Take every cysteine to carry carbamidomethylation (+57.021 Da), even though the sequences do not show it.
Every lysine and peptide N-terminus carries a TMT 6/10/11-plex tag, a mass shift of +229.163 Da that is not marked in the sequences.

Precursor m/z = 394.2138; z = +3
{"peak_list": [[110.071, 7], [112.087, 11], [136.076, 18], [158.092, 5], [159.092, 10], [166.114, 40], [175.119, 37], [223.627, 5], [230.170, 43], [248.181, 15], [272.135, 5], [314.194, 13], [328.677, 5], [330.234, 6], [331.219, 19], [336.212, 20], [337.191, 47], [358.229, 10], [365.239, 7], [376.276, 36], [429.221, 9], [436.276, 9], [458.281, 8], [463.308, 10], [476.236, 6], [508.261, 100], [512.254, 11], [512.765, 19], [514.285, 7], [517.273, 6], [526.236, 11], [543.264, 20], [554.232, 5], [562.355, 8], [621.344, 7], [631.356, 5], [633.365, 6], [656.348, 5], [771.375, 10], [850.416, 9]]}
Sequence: YDLNDRR
Assignment confidence: very high
Other contenders: n/a
Modifications: only the fixed ones
Calculated mass: 1179.6199 Da
Precursor error: -0.3 ppm
Bonds covered: 5 of 6
Source protein: GTP-binding protein (CTHT_0008620, G0S038)
Observed mass: 1179.620 Da
Order not shown by the fragments: Y1-D2
Interpreted peaks:
112.087  imm R-NH3
136.076  imm Y
158.092  y1-NH3
166.114  y2²⁺
175.119  y1
223.627  y3²⁺
230.170  cleaved tag
272.135  y4-NH3²⁺
314.194  y2-NH3
328.677  y5-NH3²⁺
331.219  y2
337.191  y5²⁺
365.239  a1
429.221  y3-NH3
508.261  b2
543.264  y4-NH3
621.344  b3
656.348  y5-NH3
771.375  y6-NH3
850.416  b5

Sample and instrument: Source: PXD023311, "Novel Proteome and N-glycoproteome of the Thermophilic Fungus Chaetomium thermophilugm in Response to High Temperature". Source species: Thermochaetoides thermophila. The sample: strain: CGMCC 3.17990; material: mycelium; medium: CCM medium; time: 3 days growth; temperature: 30, 50 and 55 °C mixed in one TMT set; fraction: 15. Proteins were cut into peptides with trypsin. Fragment spectra were generated by HCD and measured on Q Exactive Plus.